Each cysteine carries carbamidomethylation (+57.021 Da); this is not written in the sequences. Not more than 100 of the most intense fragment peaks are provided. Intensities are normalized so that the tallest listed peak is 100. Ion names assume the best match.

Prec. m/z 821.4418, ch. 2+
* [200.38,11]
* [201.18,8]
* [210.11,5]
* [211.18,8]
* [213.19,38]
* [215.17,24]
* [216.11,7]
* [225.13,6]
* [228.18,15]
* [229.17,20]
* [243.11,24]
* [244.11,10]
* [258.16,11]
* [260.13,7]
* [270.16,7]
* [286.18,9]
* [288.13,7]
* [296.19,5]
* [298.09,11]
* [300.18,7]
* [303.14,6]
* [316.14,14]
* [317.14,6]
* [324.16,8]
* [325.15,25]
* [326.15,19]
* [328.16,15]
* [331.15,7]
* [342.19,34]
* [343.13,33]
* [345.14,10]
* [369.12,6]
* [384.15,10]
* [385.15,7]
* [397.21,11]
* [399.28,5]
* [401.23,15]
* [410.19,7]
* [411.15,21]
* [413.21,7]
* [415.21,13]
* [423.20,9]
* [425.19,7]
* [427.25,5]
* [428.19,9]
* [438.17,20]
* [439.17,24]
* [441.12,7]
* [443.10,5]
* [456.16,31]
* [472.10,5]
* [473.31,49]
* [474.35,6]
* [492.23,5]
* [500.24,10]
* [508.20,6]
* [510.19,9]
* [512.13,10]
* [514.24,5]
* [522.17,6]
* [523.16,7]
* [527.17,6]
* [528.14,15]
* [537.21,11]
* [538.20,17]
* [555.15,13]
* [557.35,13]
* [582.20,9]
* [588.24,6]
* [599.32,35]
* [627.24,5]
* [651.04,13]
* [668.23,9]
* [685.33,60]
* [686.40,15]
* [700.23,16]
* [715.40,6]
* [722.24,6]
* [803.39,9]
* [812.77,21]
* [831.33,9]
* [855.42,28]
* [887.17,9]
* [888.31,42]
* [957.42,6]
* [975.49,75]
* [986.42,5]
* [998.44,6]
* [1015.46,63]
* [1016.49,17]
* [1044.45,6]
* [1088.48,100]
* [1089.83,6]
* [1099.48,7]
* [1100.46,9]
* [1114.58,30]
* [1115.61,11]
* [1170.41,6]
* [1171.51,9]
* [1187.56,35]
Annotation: 213.19 b2, 286.18 y2-NH3, 303.14 y2, 324.16 b3-H2O, 342.19 b3, 399.28 y3-NH3, 428.19 y8++, 473.31 y4, 474.35 y4 M+1, 500.24 a4, 508.20 y9++, 510.19 b4-H2O, 528.14 b4, 588.24 y5, 599.32 a5, 627.24 b5, 651.04 y11++, 685.33 y6, 686.40 y6 M+1, 715.40 y12++, 855.42 y8, 957.42 b8, 998.44 y9-NH3, 1015.46 y9, 1016.49 y9 M+1, 1114.58 y10, 1115.61 y10 M+1
Best match: LVEWVCGIPDGLRK [confident]
Molecular formula: C74H120N20O20S
Calculated monoisotopic mass: 1640.8708 Da
Error: -1.1 ppm
Explained intensity: 33%
Bonds covered: 9 of 13
From protein: Asparagine synthetase [glutamine-hydrolyzing] 2 (asnH, P42113)
Protein positions: 492-505
Stretches of unproven order: L1-V2, G7-I8, G11-L12, R13-K14

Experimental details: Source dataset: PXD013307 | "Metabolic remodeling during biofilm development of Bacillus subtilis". Species: Bacillus subtilis subsp. subtilis NCIB 3610 = ATCC 6051 = DSM 10. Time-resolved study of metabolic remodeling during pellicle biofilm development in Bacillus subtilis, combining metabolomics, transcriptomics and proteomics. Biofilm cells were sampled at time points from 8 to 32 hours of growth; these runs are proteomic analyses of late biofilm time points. Recorded for this sample: strain: NCIB 3610; material: pellicle biofilm cells; time: 28 h. Proteins were digested with trypsin. Fragmentation | HCD. Expect fragment mass errors of up to 0.5 m/z.